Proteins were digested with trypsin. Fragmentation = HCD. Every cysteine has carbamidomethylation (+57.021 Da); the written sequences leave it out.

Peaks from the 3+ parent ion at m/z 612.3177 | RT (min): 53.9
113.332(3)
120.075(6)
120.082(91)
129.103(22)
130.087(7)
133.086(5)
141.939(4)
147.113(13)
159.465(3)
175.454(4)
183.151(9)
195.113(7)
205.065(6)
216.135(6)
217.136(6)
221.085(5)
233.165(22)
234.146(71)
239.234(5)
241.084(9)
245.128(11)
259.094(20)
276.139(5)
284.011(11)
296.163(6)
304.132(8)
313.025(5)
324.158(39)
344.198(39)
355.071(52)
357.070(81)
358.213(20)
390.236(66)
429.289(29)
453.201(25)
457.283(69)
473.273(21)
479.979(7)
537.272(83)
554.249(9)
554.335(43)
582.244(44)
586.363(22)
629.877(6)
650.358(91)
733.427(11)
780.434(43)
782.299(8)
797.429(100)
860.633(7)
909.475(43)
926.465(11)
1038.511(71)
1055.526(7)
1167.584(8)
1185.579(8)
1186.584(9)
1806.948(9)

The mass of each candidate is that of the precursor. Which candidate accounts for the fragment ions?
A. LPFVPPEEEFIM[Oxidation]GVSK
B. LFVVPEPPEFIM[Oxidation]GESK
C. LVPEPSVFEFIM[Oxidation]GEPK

LPFVPPEEEFIM[Oxidation]GVSK, choice A.

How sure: good
Peaks accounted for:
147.113 y1
234.146 y2
390.236 y4
537.272 y5
650.358 y6
797.429 y7
926.465 y8
1055.526 y9
358.213 b3
457.283 b4
554.335 b5
780.434 b7
909.475 b8
1038.511 b9
1185.579 b10
129.103 y1-H2O
130.087 y1-NH3
216.135 y2-H2O
473.273 y5-CH4SO
733.427 y7-CH4SO
1167.584 b10-H2O
183.151 a2
429.289 a4
195.113 internal PP
205.065 internal M[Oxidation]G
217.136 internal PF-CO
241.084 internal EE-H2O
245.128 internal PF
259.094 internal EE
304.132 internal M[Oxidation]GV
324.158 internal PPE
344.198 internal PFV
453.201 internal PPEE
582.244 internal PPEEE
120.082 imm(F)
1186.584 b10+i